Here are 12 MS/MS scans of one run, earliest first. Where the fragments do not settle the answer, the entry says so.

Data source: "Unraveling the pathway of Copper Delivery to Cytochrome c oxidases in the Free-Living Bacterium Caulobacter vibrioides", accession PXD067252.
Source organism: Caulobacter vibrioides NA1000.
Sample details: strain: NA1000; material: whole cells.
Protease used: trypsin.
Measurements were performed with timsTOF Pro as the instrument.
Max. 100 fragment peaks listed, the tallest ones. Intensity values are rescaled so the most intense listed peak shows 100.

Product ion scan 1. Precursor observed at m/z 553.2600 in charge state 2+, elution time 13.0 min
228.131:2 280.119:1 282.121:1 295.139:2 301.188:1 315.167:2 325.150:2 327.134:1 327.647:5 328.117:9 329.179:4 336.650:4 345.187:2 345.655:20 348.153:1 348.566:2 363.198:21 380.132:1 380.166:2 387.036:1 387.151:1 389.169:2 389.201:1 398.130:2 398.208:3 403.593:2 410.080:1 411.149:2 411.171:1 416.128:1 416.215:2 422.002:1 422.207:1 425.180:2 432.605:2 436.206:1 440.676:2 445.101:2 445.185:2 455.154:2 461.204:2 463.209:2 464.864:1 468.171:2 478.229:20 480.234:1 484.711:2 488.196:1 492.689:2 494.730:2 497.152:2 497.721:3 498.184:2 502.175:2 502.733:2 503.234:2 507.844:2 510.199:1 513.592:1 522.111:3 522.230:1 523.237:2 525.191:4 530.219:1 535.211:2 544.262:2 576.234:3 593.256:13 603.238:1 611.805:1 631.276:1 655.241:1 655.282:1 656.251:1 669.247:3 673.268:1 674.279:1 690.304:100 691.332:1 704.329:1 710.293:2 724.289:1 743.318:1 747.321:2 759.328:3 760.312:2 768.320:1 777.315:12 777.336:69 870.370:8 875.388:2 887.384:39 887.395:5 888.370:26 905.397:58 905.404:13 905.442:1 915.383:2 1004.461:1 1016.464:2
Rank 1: TVQSPDDSTR [99%]
Modifications: none | Monoisotopic mass: 1104.5047 Da | Protein: Phosphate import ATP-binding protein PstB (pstB, B8GYG4) | Protein positions: 2-11 | Stretches of unproven order: S8-R10
Peaks accounted for: y3 +STR = 363.198, y4 +D = 478.229, y5 +D = 593.256, y6 +P = 690.304, y6++ = 345.655, y7 +S = 777.336, y7++ = 389.169, y8 +Q = 905.397, y9 +V = 1004.461, y9++ = 502.733, b3 +TVQ = 329.179, b4 +S = 416.215, b7 +PDD = 743.318, y3-H2O = 345.187, y4-NH3 = 461.204, y5-NH3 = 576.234, y6-NH3 = 673.268, y6-H2O++ = 336.650, y7-H2O = 759.328, y7-NH3 = 760.312, y7-H2O++ = 380.166, y8-H2O = 887.384, y8-NH3 = 888.370, b4-H2O = 398.208, a3 = 301.188, precursor-H2O++ = 544.262, internal-VQS = 315.167, y9++ isotope = 503.234

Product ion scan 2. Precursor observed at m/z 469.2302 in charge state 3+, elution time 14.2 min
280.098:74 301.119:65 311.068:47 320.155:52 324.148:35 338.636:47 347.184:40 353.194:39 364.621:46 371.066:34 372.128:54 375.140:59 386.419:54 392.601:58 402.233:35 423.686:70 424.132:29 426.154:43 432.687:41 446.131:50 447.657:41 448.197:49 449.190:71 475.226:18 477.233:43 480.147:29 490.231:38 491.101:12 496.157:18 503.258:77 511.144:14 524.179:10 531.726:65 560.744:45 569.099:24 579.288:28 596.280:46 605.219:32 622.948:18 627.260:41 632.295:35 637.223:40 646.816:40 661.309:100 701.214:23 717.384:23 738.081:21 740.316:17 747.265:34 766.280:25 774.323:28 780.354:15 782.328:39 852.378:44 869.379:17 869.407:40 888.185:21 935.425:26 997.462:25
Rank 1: ITGHQAHWGQDR [90%]
Modifications: none | Monoisotopic mass: 1404.6647 Da | Protein: 2-hydroxychromene-2-carboxylate isomerase (CCNA_01229, A0A0H3C6V0) | Protein positions: 417-428 | Stretches of unproven order: I1-T2, G3-H4, A6-H7, G9-R12
Peaks accounted for: y4 = 475.226, y5 +W = 661.309, y7 +AH = 869.407, y8 +Q = 997.462, y10++ +GH = 596.280, y6-H2O = 780.354, y7-NH3 = 852.378, y8-H2O++ = 490.231

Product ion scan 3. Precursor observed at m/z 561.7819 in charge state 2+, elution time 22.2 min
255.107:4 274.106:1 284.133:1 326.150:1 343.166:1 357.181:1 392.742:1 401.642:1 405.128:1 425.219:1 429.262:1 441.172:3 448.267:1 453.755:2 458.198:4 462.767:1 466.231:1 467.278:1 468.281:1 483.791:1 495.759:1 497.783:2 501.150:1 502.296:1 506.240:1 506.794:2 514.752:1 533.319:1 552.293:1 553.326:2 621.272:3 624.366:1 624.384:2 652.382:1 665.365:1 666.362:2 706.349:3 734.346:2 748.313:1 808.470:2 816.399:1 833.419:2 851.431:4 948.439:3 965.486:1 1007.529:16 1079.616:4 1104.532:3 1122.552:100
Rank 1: DRADYLVDR [99%]
Modifications: none | Monoisotopic mass: 1121.5465 Da | Protein: NADPH-dependent FMN reductase ArsH (CCNA_01574, A0A0H3C6Z4) | Protein positions: 208-216 | Stretches of unproven order: none
Peaks accounted for: y4 = 502.296, y5 +Y = 665.365, y7 +AD = 851.431, y8 +R = 1007.529, b3 +DRA = 343.166, b4 +D = 458.198, b5 +Y = 621.272, b6 +L = 734.346, b7 +V = 833.419, b8 +D = 948.439, y8-NH3++ = 495.759, b2-NH3 = 255.107, b3-NH3 = 326.150, b4-NH3 = 441.172, b7-NH3 = 816.399, a6 = 706.349, precursor = 1122.552, internal-RADY = 506.240

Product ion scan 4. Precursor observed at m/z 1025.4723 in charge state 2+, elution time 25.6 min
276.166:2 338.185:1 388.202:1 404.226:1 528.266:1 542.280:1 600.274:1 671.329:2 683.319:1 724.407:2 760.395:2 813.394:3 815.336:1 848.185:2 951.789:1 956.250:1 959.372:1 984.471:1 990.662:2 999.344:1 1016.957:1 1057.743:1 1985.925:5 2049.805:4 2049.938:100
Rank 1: APGGTWTAAQM(+15.99)SDQVEQTR [60%]
Peaks accounted for: y2 +TR = 276.166, y3 +Q = 404.226, y6 +QVE = 760.395, b9 = 813.394, precursor-NH3++ = 1016.957, precursor = 2049.938

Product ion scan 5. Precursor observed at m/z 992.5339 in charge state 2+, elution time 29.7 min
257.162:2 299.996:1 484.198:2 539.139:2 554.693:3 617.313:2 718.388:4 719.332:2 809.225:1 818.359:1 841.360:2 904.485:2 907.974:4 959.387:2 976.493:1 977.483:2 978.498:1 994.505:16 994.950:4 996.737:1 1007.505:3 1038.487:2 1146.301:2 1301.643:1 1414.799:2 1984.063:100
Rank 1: GISAVVRPAGVSGDTSGGGLAR [60%]
Peaks accounted for: y8 = 718.388, y11 +SGD = 977.483, y15 = 1301.643, precursor = 1984.063

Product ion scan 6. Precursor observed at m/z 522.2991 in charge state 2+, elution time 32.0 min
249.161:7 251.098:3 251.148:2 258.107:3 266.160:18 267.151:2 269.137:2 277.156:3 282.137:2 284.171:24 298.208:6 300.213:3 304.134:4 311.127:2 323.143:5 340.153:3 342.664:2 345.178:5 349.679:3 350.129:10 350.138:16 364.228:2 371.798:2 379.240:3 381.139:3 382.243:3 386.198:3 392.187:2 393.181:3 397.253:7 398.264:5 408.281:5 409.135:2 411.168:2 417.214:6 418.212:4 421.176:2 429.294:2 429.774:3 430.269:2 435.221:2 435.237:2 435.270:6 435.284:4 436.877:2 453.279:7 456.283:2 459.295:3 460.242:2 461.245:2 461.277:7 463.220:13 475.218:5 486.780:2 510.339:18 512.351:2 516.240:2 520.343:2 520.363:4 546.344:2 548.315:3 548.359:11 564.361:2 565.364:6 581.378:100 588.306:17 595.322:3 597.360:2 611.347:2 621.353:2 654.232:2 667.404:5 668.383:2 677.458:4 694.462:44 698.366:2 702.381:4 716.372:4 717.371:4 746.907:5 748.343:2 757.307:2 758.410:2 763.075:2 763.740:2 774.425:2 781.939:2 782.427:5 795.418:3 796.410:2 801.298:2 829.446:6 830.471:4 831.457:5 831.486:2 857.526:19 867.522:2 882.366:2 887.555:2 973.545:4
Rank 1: ADYIALIHK [99%]
Modifications: none | Monoisotopic mass: 1042.5811 Da | Protein: HicB-family RNA-binding protein (CCNA_03289, A0A0H3CB85) | Protein positions: 2-10 | Stretches of unproven order: H8-K9
Peaks accounted for: y2 +HK = 284.171, y3 +I = 397.253, y4 +L = 510.339, y5 +A = 581.378, y6 +I = 694.462, y7 +Y = 857.526, y8++ +D = 486.780, b3 +ADY = 350.138, b4 +I = 463.220, y2-H2O = 266.160, b5-H2O = 516.240, internal-YI-CO = 249.161, internal-IH = 251.148, internal-YI = 277.156, internal-ALIH = 435.270, internal-YIAL = 461.277

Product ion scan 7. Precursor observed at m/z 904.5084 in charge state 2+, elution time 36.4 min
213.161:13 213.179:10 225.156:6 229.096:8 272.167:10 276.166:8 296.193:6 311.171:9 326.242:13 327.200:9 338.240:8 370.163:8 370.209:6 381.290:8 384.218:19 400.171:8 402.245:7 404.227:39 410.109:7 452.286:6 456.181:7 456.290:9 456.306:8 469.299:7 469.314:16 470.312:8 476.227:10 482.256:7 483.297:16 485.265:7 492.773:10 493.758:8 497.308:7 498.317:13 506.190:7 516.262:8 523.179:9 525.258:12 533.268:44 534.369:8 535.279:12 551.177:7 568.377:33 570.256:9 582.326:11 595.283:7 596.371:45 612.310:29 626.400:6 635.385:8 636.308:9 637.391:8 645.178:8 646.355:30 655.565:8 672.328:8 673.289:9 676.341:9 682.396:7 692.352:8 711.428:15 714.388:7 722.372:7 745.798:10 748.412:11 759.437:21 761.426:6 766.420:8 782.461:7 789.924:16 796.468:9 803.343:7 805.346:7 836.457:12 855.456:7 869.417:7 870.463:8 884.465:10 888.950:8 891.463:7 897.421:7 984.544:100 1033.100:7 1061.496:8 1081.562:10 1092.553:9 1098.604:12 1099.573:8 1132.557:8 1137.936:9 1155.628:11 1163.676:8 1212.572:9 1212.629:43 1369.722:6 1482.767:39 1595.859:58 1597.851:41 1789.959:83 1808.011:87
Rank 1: VIIGGGVGGNPQLLEQTR [99%]
Modifications: none | Monoisotopic mass: 1806.9952 Da | Protein: fructokinase (CCNA_01192, A0A0H3C5W7) | Protein positions: 235-252 | Stretches of unproven order: V1-I2, P11-Q12, T17-R18
Peaks accounted for: y2 +TR = 276.166, y3 +Q = 404.227, y4 +E = 533.268, y5 +L = 646.355, y6 +L = 759.437, y8 +PQ = 984.544, y9 +N = 1098.604, y10 +G = 1155.628, y11 +G = 1212.629, y15 = 1482.767, y16 +I = 1595.859, b2 +VI = 213.161, b3 +I = 326.242, b6 +GGG = 497.308, b7 +V = 596.371, y7-NH3 = 870.463, y9-NH3 = 1081.562, y13-NH3++ = 676.341, y16-NH3++ = 789.924, b8-H2O = 635.385, a6 = 469.314, precursor = 1808.011, internal-PQLL = 452.286

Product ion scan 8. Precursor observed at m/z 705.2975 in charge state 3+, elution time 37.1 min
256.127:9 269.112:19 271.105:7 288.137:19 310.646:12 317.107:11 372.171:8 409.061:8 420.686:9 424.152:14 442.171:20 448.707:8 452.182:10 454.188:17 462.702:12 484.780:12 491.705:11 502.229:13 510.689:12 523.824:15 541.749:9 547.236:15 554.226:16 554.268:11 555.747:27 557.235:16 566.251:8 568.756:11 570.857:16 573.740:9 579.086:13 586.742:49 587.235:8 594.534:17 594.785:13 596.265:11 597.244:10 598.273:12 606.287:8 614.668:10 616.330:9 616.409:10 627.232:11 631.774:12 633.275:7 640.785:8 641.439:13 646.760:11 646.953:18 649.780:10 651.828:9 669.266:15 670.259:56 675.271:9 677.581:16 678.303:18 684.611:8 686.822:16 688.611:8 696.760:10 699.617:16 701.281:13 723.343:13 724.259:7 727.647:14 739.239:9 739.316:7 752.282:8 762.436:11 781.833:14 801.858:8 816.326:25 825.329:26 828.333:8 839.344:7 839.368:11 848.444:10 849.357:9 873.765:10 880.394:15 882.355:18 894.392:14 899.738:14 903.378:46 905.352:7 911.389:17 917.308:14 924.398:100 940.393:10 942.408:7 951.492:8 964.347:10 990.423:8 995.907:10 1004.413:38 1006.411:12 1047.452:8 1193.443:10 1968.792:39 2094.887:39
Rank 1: GQWHGSDGVWTSFDEM(+15.99)MK [50%]; else GQWHGSDGVWTSFDEMM(+15.99)K [45%]
Protein: Ribonucleoside-diphosphate reductase subunit beta (CCNA_00261, A0A0H3C4U9) | Protein positions: 320-337
Peaks accounted for for the leading candidate: y4 = 554.226, y5 +D = 669.266, y6 +F = 816.326, y7++ +S = 452.182, y8 +T = 1004.413, b3 +GQW = 372.171, b5 +HG = 566.251, b8 +SDG = 825.329, b9 +V = 924.398, b9++ = 462.702, b10++ +W = 555.747, b12++ +TS = 649.780, y7-CH4SO = 839.368, y9-H2O++ = 586.742, y9-NH3++ = 587.235, b9-NH3++ = 454.188, b10-NH3++ = 547.236, b12-H2O++ = 640.785, precursor-NH3+++ = 699.617, internal-GSDG = 317.107

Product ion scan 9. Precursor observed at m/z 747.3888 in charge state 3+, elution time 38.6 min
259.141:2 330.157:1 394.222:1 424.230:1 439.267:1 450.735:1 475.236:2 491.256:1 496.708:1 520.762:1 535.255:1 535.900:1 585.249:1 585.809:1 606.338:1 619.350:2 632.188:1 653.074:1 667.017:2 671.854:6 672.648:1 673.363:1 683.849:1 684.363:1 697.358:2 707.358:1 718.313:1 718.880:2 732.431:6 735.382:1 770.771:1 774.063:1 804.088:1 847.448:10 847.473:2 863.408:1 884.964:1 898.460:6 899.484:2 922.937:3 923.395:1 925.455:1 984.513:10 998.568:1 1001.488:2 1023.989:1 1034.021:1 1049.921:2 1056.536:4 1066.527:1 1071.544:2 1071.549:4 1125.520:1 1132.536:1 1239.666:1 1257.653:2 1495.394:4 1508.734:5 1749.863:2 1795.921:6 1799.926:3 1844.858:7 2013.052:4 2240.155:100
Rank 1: IEALRAEDSALSHDLETLTR [90%]
Modifications: none | Monoisotopic mass: 2239.1444 Da | Protein: Chromosomal replication initiator protein DnaA (dnaA, B8GWW5) | Protein positions: 467-486 | Stretches of unproven order: I1-D8, S9-A10, L15-R20
Peaks accounted for: y6 = 732.431, y7 +D = 847.448, y7++ = 424.230, y8 +H = 984.513, y9 +S = 1071.544, y12++ +SAL = 671.854, b8 = 898.460, b10 +SA = 1056.536, b13++ +LSH = 697.358, b14 +D = 1508.734, y2-NH3 = 259.141, precursor = 2240.155

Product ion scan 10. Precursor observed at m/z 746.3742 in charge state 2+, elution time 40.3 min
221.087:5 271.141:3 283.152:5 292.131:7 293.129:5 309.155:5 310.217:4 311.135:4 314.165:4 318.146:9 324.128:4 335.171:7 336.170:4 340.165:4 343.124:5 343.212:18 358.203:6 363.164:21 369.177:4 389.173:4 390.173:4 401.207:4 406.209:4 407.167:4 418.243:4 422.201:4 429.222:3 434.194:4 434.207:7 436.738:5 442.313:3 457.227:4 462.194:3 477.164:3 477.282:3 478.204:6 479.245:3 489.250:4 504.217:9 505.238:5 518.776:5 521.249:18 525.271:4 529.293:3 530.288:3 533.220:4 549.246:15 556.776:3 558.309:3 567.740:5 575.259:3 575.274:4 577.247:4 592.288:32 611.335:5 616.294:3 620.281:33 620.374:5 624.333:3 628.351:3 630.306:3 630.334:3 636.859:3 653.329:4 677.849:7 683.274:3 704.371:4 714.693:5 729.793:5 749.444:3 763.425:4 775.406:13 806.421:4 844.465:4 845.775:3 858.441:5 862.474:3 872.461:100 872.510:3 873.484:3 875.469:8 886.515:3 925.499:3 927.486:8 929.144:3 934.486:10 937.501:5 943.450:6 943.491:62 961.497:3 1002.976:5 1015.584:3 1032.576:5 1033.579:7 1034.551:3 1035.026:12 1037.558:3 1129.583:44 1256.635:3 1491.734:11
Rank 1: YGAAWAPFVADAPR [99%]
Modifications: none | Monoisotopic mass: 1490.7306 Da | Protein: DUF2855 domain-containing protein (CCNA_03186, A0A0H3CCH5) | Protein positions: 323-336 | Stretches of unproven order: Y1-A3, V9-D11, A12-R14
Peaks accounted for: y3 +APR = 343.212, y6 +VAD = 628.351, y7 +F = 775.406, y8 +P = 872.461, y8++ = 436.738, y9 +A = 943.491, y10 +W = 1129.583, b3 +YGA = 292.131, b4 +A = 363.164, b5 +W = 549.246, b6 +A = 620.281, y9-H2O = 925.499, y10-NH3++ = 556.776, y11-NH3++ = 592.288, a4 = 335.171, a5 = 521.249, precursor = 1491.734

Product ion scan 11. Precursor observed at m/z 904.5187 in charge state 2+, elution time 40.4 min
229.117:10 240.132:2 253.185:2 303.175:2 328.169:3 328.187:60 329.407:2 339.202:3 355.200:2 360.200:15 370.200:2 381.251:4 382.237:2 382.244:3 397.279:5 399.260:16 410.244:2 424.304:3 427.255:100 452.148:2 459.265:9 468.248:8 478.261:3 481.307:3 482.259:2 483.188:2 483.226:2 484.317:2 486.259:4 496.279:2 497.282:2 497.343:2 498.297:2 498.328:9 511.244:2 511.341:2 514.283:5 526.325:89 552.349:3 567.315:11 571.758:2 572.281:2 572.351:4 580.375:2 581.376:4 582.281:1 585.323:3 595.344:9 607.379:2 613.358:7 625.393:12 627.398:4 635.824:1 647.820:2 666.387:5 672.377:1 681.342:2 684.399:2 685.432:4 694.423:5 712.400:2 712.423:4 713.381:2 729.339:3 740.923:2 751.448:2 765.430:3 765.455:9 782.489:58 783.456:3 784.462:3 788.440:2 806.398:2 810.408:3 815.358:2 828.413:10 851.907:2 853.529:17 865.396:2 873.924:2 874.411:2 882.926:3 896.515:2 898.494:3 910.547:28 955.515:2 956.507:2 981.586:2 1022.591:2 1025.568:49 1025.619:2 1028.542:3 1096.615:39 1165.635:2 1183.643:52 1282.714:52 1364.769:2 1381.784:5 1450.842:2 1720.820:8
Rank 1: VVEVVVSADGAPLLVGQR [99%]
Modifications: none | Monoisotopic mass: 1807.0203 Da | Protein: Multidrug resistance efflux pump (CCNA_02174, A0A0H3CA08) | Protein positions: 286-303 | Stretches of unproven order: V1-E3, Q17-R18
Peaks accounted for: y2 +QR = 303.175, y3 +G = 360.200, y4 +V = 459.265, y5 +L = 572.351, y6 +L = 685.432, y7 +P = 782.489, y8 +A = 853.529, y9 +G = 910.547, y10 +D = 1025.568, y11 +A = 1096.615, y12 +S = 1183.643, y13 +V = 1282.714, y14 +V = 1381.784, y15++ +V = 740.923, b3 +VVE = 328.187, b4 +V = 427.255, b5 +V = 526.325, b6 +V = 625.393, b7 +S = 712.423, b8 +A = 783.456, b9 +D = 898.494, b10 +G = 955.515, y12-H2O = 1165.635, y14-NH3 = 1364.769, b6-H2O = 607.379, b7-H2O = 694.423, b8-H2O = 765.455, a4 = 399.260, a5 = 498.328, internal-VE = 229.117, internal-GAPL = 339.202

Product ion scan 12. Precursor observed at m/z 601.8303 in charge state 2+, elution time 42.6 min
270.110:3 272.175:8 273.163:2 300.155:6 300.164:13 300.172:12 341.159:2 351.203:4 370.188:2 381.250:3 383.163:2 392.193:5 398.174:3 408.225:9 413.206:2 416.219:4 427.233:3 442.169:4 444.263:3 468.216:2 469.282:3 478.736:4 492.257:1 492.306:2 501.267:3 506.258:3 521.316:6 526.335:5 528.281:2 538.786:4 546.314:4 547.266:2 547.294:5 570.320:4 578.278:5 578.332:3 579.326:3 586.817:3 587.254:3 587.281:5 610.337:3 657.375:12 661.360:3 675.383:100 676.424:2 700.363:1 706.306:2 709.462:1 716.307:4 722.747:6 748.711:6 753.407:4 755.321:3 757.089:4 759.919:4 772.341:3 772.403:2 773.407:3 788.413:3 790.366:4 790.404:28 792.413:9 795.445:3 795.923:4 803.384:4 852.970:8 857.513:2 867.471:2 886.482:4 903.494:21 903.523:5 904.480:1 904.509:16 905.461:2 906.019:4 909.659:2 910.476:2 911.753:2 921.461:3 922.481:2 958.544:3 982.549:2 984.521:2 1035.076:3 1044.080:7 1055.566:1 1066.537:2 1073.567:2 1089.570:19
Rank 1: IWLDPGIGFGK [99%]
Modifications: none | Monoisotopic mass: 1201.6495 Da | Protein: Dihydropteroate synthase (CCNA_03332, A0A0H3CCU6) | Protein positions: 175-185 | Stretches of unproven order: F9-K11
Peaks accounted for: y3 +FGK = 351.203, y4 +G = 408.225, y5 +I = 521.316, y6 +G = 578.332, y7 +P = 675.383, y8 +D = 790.404, y9 +L = 903.494, y10 +W = 1089.570, b2 +IW = 300.172, b4 +LD = 528.281, b7 +PGI = 795.445, y8-H2O = 772.403, a2 = 272.175, internal-DPG = 270.110